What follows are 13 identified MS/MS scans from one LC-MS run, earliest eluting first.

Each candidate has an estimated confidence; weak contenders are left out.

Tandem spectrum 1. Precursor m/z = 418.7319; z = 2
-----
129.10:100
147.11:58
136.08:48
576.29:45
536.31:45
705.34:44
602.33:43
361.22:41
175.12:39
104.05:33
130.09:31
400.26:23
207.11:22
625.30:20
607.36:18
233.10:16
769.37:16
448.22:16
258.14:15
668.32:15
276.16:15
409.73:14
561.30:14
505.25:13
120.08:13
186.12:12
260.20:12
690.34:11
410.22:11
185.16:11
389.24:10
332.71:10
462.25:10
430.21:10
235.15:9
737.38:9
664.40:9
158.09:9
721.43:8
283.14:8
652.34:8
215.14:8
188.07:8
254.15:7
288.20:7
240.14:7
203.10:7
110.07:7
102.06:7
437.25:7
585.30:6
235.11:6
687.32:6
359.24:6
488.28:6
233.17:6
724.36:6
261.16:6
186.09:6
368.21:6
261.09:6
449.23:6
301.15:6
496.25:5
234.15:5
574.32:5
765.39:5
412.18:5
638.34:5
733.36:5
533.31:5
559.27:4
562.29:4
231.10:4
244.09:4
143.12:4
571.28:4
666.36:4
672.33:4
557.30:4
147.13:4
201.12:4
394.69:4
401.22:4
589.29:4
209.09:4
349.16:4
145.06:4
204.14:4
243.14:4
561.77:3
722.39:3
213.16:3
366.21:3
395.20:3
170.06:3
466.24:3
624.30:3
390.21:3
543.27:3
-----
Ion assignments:
147.11  y1+
276.16  y2+
389.24  y3+
536.31  y4+
664.40  y5+
332.71  y5++
721.43  y6+
361.22  y6++
301.15  b3+
448.22  b4+
561.30  b5+
690.34  b6+
129.10  y1-H2O+
130.09  y1-NH3+
258.14  y2-H2O+
283.14  b3-H2O+
430.21  b4-H2O+
672.33  b6-H2O+
145.06  a2+
533.31  a5+
409.73  precursor-H2O++
410.22  precursor-NH3++
390.21  int(FLE)
102.06  immonium E
120.08  immonium F
Proposed peptide: DGKFLEK
ID confidence: 99%
Monoisotopic mass: 835.4440 Da; Cleavages seen: 6 of 6; Order not shown by the fragments: none

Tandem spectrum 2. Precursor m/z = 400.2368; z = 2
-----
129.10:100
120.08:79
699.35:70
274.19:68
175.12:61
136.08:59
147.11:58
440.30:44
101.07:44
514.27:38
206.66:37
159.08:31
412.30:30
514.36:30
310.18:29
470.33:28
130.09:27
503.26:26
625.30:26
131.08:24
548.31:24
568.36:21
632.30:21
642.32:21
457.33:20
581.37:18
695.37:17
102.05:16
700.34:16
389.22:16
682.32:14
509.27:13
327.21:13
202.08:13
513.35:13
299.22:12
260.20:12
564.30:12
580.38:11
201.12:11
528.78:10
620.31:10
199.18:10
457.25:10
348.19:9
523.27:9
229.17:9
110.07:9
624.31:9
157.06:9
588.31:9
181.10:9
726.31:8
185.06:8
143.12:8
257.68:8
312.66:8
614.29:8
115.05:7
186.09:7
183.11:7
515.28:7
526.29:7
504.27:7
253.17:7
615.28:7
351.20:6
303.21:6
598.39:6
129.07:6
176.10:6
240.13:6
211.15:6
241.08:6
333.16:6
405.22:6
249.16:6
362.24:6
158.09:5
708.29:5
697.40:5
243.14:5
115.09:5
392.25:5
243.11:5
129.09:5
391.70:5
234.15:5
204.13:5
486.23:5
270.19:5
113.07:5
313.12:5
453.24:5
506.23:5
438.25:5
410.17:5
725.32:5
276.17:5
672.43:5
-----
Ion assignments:
147.11  y1+
260.20  y2+
470.33  y4+
202.08  b2+
129.10  y1-H2O+
130.09  y1-NH3+
581.37  y5-NH3+
185.06  b2-NH3+
313.12  b3-NH3+
410.17  b4-NH3+
101.07  immonium Q
Proposed peptide: SNQPLIK
ID confidence: 90%
Monoisotopic mass: 798.4600 Da; Cleavages seen: 4 of 6; Order not shown by the fragments: S1-N2, P4-L5
Probably co-isolated: IRGLQENDVR/3 at m/z 400.56, with y1+ 175.12, b2+ 270.19, y2+ 274.19, b3+ 327.21, y3+ 389.22, b4+ 440.30, y4+ 503.26, b5+ 568.36, y5+ 632.30, b6+ 697.40

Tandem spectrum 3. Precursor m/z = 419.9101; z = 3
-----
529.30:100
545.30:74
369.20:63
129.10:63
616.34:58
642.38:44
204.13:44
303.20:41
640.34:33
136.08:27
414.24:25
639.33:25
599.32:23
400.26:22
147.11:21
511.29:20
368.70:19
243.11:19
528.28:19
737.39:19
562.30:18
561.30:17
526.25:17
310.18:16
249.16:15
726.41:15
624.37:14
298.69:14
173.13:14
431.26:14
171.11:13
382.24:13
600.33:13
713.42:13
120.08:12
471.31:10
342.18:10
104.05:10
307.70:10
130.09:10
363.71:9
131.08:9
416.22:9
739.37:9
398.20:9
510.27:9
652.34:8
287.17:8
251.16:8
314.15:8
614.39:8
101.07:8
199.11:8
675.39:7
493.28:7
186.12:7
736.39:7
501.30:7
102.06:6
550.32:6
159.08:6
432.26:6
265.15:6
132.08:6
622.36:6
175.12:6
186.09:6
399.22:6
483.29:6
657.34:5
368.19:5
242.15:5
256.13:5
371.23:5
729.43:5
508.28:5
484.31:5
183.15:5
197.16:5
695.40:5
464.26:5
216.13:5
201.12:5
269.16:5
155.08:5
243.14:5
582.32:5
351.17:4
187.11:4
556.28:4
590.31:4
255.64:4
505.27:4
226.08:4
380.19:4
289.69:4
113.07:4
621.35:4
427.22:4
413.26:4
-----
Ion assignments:
147.11  y1+
204.13  y2+
303.20  y3+
431.26  y4+
216.13  y4++
545.30  y5+
616.34  y6+
729.43  y7+
550.32  y10++
159.08  b2+
287.17  b3+
400.26  b4+
529.30  b5+
265.15  b5++
642.38  b6+
713.42  b7+
414.24  b8++
129.10  y1-H2O+
130.09  y1-NH3+
186.12  y2-H2O+
187.11  y2-NH3+
528.28  y5-NH3+
599.32  y6-NH3+
269.16  b3-H2O+
382.24  b4-H2O+
511.29  b5-H2O+
624.37  b6-H2O+
131.08  a2+
501.30  a5+
614.39  a6+
186.09  int(AN)
243.11  int(NQ)
243.14  int(IE)
314.15  int(ANQ)
342.18  int(NQV)
371.23  int(KIE)
484.31  int(KIEI)
101.07  immonium Q
102.06  immonium E
Proposed peptide: GTKIEIANQVGK
ID confidence: 99%
Monoisotopic mass: 1256.7089 Da; Cleavages seen: 10 of 11; Order not shown by the fragments: G1-T2

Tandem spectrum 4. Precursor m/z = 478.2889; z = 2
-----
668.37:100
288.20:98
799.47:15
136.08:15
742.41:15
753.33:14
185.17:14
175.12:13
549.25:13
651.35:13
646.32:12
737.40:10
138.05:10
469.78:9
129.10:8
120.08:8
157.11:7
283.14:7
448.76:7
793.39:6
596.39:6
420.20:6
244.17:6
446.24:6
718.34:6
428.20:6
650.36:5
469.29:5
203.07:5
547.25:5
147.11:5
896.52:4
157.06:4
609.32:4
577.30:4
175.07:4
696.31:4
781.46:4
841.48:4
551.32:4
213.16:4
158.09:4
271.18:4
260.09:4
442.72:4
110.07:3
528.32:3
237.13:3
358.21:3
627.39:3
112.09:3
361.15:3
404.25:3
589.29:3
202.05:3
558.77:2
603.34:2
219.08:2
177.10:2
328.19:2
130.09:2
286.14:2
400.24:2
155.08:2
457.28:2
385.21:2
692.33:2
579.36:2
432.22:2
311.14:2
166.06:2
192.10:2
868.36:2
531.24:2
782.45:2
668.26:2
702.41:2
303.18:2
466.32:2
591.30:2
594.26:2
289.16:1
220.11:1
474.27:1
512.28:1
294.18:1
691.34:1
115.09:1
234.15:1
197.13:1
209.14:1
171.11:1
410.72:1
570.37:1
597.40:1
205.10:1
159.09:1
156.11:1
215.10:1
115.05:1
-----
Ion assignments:
175.12  y1+
288.20  y2+
603.34  y5+
702.41  y6+
799.47  y7+
400.24  y7++
466.32  b4+
668.37  b6+
781.46  b7+
157.11  y1-H2O+
158.09  y1-NH3+
271.18  y2-NH3+
782.45  y7-NH3+
237.13  b2-NH3+
650.36  b6-H2O+
651.35  b6-NH3+
469.29  precursor-H2O++
469.78  precursor-NH3++
185.17  int(VL-CO)
197.13  int(PV)
213.16  int(VL)
512.28  int(PVLSD)
112.09  immonium R-NH3
Proposed peptide: RPVLSDLR
ID confidence: 99%
Monoisotopic mass: 954.5611 Da; Cleavages seen: 6 of 7; Order not shown by the fragments: S5-D6
Probably co-isolated: SDGFEMNR/2 at m/z 478.20, with b2+ 203.07, b3+ 260.09, y2+ 289.16, y3+ 420.20, y4+ 549.25, y5+ 696.31, y6+ 753.33, y7+ 868.36

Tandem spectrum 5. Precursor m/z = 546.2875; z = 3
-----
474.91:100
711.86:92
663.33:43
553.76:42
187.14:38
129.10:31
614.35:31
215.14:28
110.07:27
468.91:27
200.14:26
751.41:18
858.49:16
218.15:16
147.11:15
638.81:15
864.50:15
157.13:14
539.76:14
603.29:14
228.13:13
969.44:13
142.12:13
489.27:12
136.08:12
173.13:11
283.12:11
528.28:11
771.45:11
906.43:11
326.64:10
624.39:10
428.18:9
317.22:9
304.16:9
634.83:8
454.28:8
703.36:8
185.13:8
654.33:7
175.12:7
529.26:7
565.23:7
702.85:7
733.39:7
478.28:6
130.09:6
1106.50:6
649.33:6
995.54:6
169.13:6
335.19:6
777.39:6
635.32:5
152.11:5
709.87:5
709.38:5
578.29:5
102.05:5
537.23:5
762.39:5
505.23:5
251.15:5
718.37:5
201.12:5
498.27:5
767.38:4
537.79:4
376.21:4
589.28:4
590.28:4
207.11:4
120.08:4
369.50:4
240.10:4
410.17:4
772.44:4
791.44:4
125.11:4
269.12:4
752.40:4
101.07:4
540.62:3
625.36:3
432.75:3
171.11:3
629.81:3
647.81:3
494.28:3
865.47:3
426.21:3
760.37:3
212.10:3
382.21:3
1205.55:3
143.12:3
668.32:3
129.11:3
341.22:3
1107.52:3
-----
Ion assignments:
147.11  y1+
218.15  y2+
317.22  y3+
454.28  y4+
624.39  y6+
771.45  y7+
858.49  y8+
995.54  y9+
498.27  y9++
634.83  y12++
663.33  y13++
711.86  y14++
474.91  y14+++
762.39  y15++
215.14  b2+
129.10  y1-H2O+
130.09  y1-NH3+
200.14  y2-H2O+
201.12  y2-NH3+
489.27  y9-H2O++
654.33  y13-H2O++
702.85  y14-H2O++
187.14  a2+
212.10  int(PGG)
428.18  int(PGGSE)
102.05  immonium E
110.07  immonium H
120.08  immonium F
Proposed peptide: LTPGGSEHSFGIHVAK
ID confidence: 99%
Monoisotopic mass: 1635.8369 Da; Cleavages seen: 12 of 15; Order not shown by the fragments: G5-E7, G11-I12
Probably co-isolated: NILHPLQEK/2 at m/z 546.32, with b2+ 228.13, b3+ 341.22, b4+ 478.28, y5+ 614.35, y6+ 751.41, y7+ 864.50

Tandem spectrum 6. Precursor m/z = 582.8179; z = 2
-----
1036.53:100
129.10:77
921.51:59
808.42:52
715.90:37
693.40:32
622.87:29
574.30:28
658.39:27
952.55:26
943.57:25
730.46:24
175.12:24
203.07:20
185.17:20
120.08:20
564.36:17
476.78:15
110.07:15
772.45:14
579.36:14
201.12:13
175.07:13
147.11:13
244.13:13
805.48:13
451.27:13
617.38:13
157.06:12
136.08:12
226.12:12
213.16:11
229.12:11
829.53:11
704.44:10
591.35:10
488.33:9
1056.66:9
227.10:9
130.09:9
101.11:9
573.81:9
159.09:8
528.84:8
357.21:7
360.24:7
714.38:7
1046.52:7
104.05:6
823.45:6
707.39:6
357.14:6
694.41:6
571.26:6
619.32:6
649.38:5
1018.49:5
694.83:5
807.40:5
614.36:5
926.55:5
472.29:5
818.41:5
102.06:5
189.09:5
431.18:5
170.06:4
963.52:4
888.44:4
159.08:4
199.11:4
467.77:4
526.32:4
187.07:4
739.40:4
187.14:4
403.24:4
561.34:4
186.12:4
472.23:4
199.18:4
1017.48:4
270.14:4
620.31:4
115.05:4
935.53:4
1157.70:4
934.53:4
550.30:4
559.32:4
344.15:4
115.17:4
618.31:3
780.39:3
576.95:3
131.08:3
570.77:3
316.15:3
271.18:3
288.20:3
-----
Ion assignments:
175.12  y1+
288.20  y2+
451.27  y3+
564.36  y4+
693.40  y5+
808.42  y6+
921.51  y7+
1036.53  y8+
244.13  b2+
357.21  b3+
714.38  b6+
271.18  y2-NH3+
226.12  b2-H2O+
227.10  b2-NH3+
101.11  a1+
573.81  precursor-H2O++
574.30  precursor-NH3++
344.15  int(DID)
102.06  immonium E
136.08  immonium Y
Proposed peptide: KDIDEIYLR
ID confidence: 99%
Monoisotopic mass: 1163.6186 Da; Cleavages seen: 8 of 8; Order not shown by the fragments: none

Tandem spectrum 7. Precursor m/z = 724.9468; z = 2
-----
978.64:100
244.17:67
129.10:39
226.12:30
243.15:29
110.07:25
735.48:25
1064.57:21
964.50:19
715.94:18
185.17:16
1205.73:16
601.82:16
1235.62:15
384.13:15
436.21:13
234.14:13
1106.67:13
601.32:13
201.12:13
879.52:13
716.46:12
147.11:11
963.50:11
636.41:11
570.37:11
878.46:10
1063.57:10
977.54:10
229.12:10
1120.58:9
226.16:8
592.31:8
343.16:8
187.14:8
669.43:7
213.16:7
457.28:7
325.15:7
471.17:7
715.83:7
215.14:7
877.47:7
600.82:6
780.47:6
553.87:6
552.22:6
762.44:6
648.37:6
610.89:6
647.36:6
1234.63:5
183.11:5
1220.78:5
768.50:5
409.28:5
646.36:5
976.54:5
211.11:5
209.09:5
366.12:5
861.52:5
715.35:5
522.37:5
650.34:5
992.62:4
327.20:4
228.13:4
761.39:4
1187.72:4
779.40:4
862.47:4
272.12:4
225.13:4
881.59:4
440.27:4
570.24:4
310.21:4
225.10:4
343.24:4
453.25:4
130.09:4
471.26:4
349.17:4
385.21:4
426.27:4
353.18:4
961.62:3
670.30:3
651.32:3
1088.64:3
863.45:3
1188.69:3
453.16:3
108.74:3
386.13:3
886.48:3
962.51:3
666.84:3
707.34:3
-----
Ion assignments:
147.11  y1+
244.17  y2+
343.24  y3+
457.28  y4+
570.37  y5+
669.43  y6+
768.50  y7+
881.59  y8+
978.64  y9+
553.87  y10++
1220.78  y11+
610.89  y11++
229.12  b2+
343.16  b3+
471.26  b4+
780.47  b7+
879.52  b8+
440.27  b8++
992.62  b9+
1106.67  b10+
1205.73  b11+
129.10  y1-H2O+
130.09  y1-NH3+
226.16  y2-H2O+
961.62  y9-NH3+
211.11  b2-H2O+
325.15  b3-H2O+
453.25  b4-H2O+
861.52  b8-H2O+
1088.64  b10-H2O+
1187.72  b11-H2O+
1188.69  b11-NH3+
201.12  a2+
715.94  precursor-H2O++
310.21  int(PLV)
327.20  int(VIN)
409.28  int(PLVV)
426.27  int(VVIN)
522.37  int(PLVVI)
636.41  int(PLVVIN)
Proposed peptide: EVNKPLVVINVPK
ID confidence: 99%
Monoisotopic mass: 1447.8762 Da; Cleavages seen: 11 of 12; Order not shown by the fragments: E1-V2
Probably co-isolated: DMHSVVQTISDSK/2 at m/z 723.85, with y2+ 234.14, y3+ 349.17, b3+ 384.13, y4+ 436.21, b4+ 471.17, b5+ 570.24, y6+ 650.34, y8+ 877.47, y9+ 976.54, y10+ 1063.57

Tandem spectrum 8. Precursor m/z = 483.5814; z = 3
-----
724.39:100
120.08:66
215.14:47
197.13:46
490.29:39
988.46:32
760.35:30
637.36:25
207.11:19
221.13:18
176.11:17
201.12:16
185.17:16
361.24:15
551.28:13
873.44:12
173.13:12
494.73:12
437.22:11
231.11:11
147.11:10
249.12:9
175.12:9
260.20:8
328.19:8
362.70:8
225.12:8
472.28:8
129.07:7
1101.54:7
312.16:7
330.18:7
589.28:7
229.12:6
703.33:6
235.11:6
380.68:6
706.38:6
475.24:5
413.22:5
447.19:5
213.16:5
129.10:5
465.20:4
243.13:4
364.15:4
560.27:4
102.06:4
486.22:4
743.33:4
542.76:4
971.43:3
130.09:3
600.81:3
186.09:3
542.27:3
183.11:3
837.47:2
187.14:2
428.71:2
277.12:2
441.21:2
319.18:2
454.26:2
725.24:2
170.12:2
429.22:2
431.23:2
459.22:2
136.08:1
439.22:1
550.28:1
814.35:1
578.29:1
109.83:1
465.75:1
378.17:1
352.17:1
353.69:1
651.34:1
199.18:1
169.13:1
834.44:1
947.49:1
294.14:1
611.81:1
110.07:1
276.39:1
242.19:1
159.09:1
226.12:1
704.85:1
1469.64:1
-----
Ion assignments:
175.12  y1+
475.24  y3+
589.28  y4+
703.33  y5+
352.17  y5++
760.35  y6+
380.68  y6++
873.44  y7+
437.22  y7++
988.46  y8+
494.73  y8++
1101.54  y9+
551.28  y9++
600.81  y10++
651.34  y11++
249.12  b2+
743.33  y6-NH3+
428.71  y7-NH3++
971.43  y8-NH3+
486.22  y8-NH3++
542.27  y9-H2O++
542.76  y9-NH3++
231.11  b2-H2O+
330.18  b3-H2O+
221.13  a2+
328.19  int(VID)
110.07  immonium H
120.08  immonium F
136.08  immonium Y
Proposed peptide: FTVIDLGNNYHR
ID confidence: 99%
Monoisotopic mass: 1447.7208 Da; Cleavages seen: 10 of 11; Order not shown by the fragments: Y10-H11
Probably co-isolated: EISFETLK/2 at m/z 483.76, with y1+ 147.11, b2+ 243.13, y2+ 260.20, y3+ 361.24, y4+ 490.29, y5+ 637.36, y6+ 724.39, y7+ 837.47

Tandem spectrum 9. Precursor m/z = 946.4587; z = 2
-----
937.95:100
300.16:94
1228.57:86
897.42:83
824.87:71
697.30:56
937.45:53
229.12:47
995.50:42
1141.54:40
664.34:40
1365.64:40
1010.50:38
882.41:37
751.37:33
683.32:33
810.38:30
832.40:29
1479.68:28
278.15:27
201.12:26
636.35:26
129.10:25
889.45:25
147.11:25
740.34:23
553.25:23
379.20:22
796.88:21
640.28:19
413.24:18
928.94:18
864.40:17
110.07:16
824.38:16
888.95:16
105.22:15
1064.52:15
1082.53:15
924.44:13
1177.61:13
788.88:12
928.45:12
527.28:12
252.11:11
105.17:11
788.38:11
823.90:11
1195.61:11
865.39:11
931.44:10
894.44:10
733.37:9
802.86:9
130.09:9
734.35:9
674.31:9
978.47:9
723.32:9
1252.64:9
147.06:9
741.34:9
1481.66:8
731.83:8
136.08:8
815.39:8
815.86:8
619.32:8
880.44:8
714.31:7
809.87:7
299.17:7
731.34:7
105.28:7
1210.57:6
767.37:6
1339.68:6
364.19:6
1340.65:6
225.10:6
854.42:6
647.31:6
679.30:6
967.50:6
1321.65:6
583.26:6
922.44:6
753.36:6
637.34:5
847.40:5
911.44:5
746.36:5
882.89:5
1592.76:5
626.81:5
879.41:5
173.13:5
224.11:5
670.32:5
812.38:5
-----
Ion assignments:
147.11  y1+
278.15  y2+
379.20  y3+
553.25  y4+
640.28  y5+
697.30  y6+
810.38  y7+
897.42  y8+
1010.50  y9+
1141.54  y10+
1228.57  y11+
1365.64  y12+
683.32  y12++
1479.68  y13+
740.34  y13++
1592.76  y14+
796.88  y14++
832.40  y15++
888.95  y16++
229.12  b2+
300.16  b3+
413.24  b4+
527.28  b5+
664.34  b6+
751.37  b7+
882.41  b8+
995.50  b9+
1082.53  b10+
1195.61  b11+
1252.64  b12+
1339.68  b13+
129.10  y1-H2O+
130.09  y1-NH3+
679.30  y6-H2O+
879.41  y8-H2O+
1210.57  y11-H2O+
674.31  y12-H2O++
731.34  y13-H2O++
731.83  y13-NH3++
788.38  y14-NH3++
823.90  y15-NH3++
880.44  y16-NH3++
647.31  b6-NH3+
733.37  b7-H2O+
734.35  b7-NH3+
864.40  b8-H2O+
865.39  b8-NH3+
978.47  b9-NH3+
1064.52  b10-H2O+
1177.61  b11-H2O+
1321.65  b13-H2O+
201.12  a2+
636.35  a6+
854.42  a8+
967.50  a9+
937.45  precursor-H2O++
937.95  precursor-NH3++
224.11  int(NH-CO)
225.10  int(HS)
252.11  int(NH)
299.17  int(ALN)
110.07  immonium H
788.88  y14-NH3++ isotope
889.45  y16++ isotope
Proposed peptide: DLALNHSMISLGSC[+71.0371]TMK
ID confidence: 90%

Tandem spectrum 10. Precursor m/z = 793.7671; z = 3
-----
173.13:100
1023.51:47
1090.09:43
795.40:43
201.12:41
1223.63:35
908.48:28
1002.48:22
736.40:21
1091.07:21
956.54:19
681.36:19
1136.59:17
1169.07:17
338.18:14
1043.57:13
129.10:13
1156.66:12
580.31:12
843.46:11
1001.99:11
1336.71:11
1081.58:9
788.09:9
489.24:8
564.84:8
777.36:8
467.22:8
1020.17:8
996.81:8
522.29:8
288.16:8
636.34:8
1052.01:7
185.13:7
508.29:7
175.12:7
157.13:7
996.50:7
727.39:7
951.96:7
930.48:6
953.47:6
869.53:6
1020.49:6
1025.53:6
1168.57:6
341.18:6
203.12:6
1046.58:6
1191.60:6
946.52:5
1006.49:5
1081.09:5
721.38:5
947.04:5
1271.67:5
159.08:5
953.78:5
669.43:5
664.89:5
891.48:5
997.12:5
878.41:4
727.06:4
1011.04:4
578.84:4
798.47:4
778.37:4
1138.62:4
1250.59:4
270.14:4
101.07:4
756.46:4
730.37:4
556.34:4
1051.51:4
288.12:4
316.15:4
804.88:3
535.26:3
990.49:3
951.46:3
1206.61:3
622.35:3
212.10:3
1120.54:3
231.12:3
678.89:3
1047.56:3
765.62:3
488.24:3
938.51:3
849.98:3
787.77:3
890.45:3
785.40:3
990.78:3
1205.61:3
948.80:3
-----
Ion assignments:
175.12  y1+
338.18  y2+
467.22  y3+
580.31  y4+
681.36  y5+
341.18  y5++
795.40  y6+
908.48  y7+
1023.51  y8+
1136.59  y9+
1223.63  y10+
1336.71  y11+
946.52  y16++
1011.04  y17++
1046.58  y18++
1090.09  y19++
727.06  y19+++
201.12  b2+
288.16  b3+
488.24  b5+
930.48  b9+
1043.57  b10+
522.29  b10++
1156.66  b11+
578.84  b11++
622.35  b12++
678.89  b13++
736.40  b14++
849.98  b16++
778.37  y6-NH3+
1006.49  y8-NH3+
1205.61  y10-H2O+
1206.61  y10-NH3+
1081.58  y19-NH3++
270.14  b3-H2O+
727.39  b14-H2O++
173.13  a2+
787.77  precursor-H2O+++
788.09  precursor-NH3+++
159.08  int(SA)
288.12  int(SAE)
316.15  int(SLD)
Proposed peptide: TVSAEGKKEILSLDLNTLEYR
ID confidence: 99%
Monoisotopic mass: 2378.2693 Da; Cleavages seen: 16 of 20; Order not shown by the fragments: T1-V2, G6-E9

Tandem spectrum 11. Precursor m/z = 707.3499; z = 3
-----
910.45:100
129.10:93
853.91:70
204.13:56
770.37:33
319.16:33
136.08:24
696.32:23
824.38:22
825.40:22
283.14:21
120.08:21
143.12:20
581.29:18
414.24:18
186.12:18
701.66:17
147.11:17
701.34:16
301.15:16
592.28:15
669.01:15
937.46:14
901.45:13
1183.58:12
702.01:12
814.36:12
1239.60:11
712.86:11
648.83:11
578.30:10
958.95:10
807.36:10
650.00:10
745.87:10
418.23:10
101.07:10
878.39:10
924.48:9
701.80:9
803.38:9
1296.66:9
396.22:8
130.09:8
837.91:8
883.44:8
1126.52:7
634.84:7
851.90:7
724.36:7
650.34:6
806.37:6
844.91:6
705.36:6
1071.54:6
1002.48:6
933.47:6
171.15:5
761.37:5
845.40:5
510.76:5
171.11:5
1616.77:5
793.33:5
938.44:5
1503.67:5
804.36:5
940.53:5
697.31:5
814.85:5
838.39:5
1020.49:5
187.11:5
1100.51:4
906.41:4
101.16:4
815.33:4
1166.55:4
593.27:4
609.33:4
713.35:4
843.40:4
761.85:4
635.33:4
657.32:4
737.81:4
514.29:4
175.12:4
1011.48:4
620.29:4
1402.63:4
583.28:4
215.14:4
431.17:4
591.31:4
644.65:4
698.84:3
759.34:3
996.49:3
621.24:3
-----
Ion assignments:
147.11  y1+
204.13  y2+
319.16  y3+
418.23  y4+
581.29  y5+
696.32  y6+
824.38  y7+
937.46  y8+
745.87  y12++
803.38  y13++
853.91  y14++
910.45  y15++
650.00  y16+++
669.01  y17+++
301.15  b3+
414.24  b4+
933.47  b8+
510.76  b9++
1183.58  b10+
592.28  b10++
1296.66  b11+
648.83  b11++
712.86  b12++
770.37  b13++
851.90  b14++
901.45  b15++
958.95  b16++
129.10  y1-H2O+
130.09  y1-NH3+
186.12  y2-H2O+
187.11  y2-NH3+
806.37  y7-H2O+
807.36  y7-NH3+
845.40  y14-NH3++
283.14  b3-H2O+
396.22  b4-H2O+
1166.55  b10-NH3+
583.28  b10-H2O++
761.37  b13-H2O++
761.85  b13-NH3++
843.40  b14-NH3++
701.34  precursor-H2O+++
701.66  precursor-NH3+++
215.14  int(LT)
101.07  immonium Q
120.08  immonium F
136.08  immonium Y
Proposed peptide: DGKLTDRFSYLQDYVDGK
ID confidence: 99%
Monoisotopic mass: 2119.0222 Da; Cleavages seen: 16 of 17; Order not shown by the fragments: R7-F8

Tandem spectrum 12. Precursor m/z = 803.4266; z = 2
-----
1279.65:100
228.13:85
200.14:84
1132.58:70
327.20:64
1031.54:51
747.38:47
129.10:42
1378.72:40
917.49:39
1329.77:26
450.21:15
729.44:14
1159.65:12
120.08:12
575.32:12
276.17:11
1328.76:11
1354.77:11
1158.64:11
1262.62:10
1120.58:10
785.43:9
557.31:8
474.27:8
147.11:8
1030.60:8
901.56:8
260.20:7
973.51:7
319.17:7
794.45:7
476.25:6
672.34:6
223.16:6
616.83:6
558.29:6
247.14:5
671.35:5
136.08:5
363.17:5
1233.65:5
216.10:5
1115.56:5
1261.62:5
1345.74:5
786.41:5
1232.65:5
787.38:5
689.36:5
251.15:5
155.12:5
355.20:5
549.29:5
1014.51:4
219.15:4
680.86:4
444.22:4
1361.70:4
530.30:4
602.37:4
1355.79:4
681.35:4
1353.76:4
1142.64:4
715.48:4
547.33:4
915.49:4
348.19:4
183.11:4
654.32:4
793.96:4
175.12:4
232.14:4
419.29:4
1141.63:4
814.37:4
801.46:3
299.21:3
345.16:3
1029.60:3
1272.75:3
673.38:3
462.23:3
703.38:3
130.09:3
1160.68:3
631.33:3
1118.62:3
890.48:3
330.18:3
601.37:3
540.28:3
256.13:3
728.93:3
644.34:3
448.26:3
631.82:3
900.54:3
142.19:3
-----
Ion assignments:
175.12  y1+
232.14  y2+
319.17  y3+
450.21  y4+
549.29  y5+
747.38  y7+
917.49  y9+
1031.54  y10+
1132.58  y11+
1279.65  y12+
1378.72  y13+
228.13  b2+
327.20  b3+
474.27  b4+
575.32  b5+
689.36  b6+
787.38  y8-NH3+
1014.51  y10-NH3+
1115.56  y11-NH3+
1262.62  y12-NH3+
631.33  y12-H2O++
631.82  y12-NH3++
1361.70  y13-NH3+
680.86  y13-H2O++
681.35  y13-NH3++
557.31  b5-H2O+
558.29  b5-NH3+
671.35  b6-H2O+
672.34  b6-NH3+
200.14  a2+
299.21  a3+
547.33  a5+
216.10  int(TN)
219.15  int(VF-CO)
247.14  int(VF)
256.13  int(GPT)
330.18  int(VFT-H2O)
345.16  int(FTN-H2O)
348.19  int(VFT)
355.20  int(GPTV)
363.17  int(FTN)
462.23  int(VFTN)
476.25  int(FTNI)
120.08  immonium F
Proposed peptide: NIVFTNIGPTVMSGR
ID confidence: 99%
Monoisotopic mass: 1604.8345 Da; Cleavages seen: 11 of 14; Order not shown by the fragments: N1-I2, I7-G8, P9-T10
Probably co-isolated: SVSVIFGDGAGAAVLSR/2 at m/z 803.44, with y9+ 801.46, y11+ 973.51, y12+ 1120.58, y13+ 1233.65

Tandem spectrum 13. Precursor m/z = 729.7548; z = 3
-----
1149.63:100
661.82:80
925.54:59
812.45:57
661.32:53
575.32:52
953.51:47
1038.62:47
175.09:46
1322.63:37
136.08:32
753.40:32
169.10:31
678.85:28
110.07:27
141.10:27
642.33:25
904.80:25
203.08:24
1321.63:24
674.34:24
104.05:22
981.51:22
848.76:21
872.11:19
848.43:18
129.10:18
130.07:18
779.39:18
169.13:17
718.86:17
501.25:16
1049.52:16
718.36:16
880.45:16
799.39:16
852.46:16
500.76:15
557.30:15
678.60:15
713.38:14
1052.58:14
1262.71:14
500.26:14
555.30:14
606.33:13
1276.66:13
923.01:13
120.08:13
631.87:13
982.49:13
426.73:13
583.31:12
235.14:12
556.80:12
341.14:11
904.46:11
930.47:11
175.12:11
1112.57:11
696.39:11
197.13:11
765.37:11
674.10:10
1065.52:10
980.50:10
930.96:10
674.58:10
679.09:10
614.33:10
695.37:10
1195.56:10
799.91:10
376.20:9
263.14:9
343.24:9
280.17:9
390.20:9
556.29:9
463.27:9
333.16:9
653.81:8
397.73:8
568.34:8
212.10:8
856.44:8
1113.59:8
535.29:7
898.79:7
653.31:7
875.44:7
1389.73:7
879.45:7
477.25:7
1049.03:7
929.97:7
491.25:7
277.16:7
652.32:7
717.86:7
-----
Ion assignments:
535.29  y4+
606.33  y5+
753.40  y6+
852.46  y7+
953.51  y8+
1052.58  y9+
1149.63  y10+
575.32  y10++
1262.71  y11+
923.01  y17++
343.24  b3+
713.38  b7+
812.45  b8+
925.54  b9+
463.27  b9++
1038.62  b10+
568.34  b11++
129.10  y1-H2O+
695.37  b7-H2O+
397.73  b8-H2O++
583.31  int(PGESVI)
104.05  immonium M
120.08  immonium F
Proposed peptide: KITPGESVILPVTVFAMEKK
ID confidence: 99%
Monoisotopic mass: 2186.2385 Da; Cleavages seen: 11 of 19; Order not shown by the fragments: K1-T3, P4-S7, M17-K20
Probably co-isolated: MAPAFNAIHTFLYLPNETTHSGSHVR/4 at m/z 728.61, with y1+ 175.12, b2+ 203.08, y5+ 555.30, y6+ 642.33, y7+ 779.39, y8+ 880.45, y12+ 1321.63

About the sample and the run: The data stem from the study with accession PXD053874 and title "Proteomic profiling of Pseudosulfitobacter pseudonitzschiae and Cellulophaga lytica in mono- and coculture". The study covers Cellulophaga lytica and Pseudosulfitobacter pseudonitzschiae. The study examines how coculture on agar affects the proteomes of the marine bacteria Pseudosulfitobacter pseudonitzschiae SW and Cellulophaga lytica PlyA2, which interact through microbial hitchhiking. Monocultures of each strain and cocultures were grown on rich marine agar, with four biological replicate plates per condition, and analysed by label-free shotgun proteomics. Enzymatic digestion was performed using trypsin. Measured on Orbitrap Exploris 480 (HCD).